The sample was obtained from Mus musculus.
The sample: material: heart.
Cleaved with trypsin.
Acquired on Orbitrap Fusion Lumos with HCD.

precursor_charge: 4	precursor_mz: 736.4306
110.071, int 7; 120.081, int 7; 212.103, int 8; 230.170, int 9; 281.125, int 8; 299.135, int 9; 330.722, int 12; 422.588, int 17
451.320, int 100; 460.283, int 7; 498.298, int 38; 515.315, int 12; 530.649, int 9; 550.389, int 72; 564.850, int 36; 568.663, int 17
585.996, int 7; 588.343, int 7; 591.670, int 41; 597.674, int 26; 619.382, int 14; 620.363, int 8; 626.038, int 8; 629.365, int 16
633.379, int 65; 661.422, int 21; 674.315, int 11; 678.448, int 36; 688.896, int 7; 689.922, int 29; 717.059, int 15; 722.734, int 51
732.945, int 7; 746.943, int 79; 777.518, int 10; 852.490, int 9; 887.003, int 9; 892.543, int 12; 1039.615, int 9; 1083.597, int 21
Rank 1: (tmtpro)-EYK(tmtpro)VHINPNSLFDVQVK(tmtpro)
Conf.: near certain
Mods: a TMTpro tag on the N-terminus, a TMTpro tag on K3 and a TMTpro tag on K17 | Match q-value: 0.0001 | Observed mass: 2941.693 Da | Residues whose order the peaks leave open: E1-K3
Ion assignments: y1 at 451.320, b7++ at 746.943, y2 at 550.389, b5++ at 633.379, b13+++ at 722.734, b7+++ at 498.298, y3 at 678.448, b4++ at 564.850, b6++ at 689.922, b10+++ at 597.674, b13++ at 1083.597, y3-NH3 at 661.422, b5+++ at 422.588, b9+++ at 568.663, b3++ at 515.315, y5 at 892.543, internal PNSLFD at 674.315, y4 at 777.518, b9++ at 852.490, b8+++ at 530.649, b10-H2O++ at 887.003, internal PNS at 299.135, y6 at 1039.615, internal PNS-H2O at 281.125, y8++ at 620.363, internal NP at 212.103, b6+++ at 460.283, immonium F at 120.081, immonium H at 110.071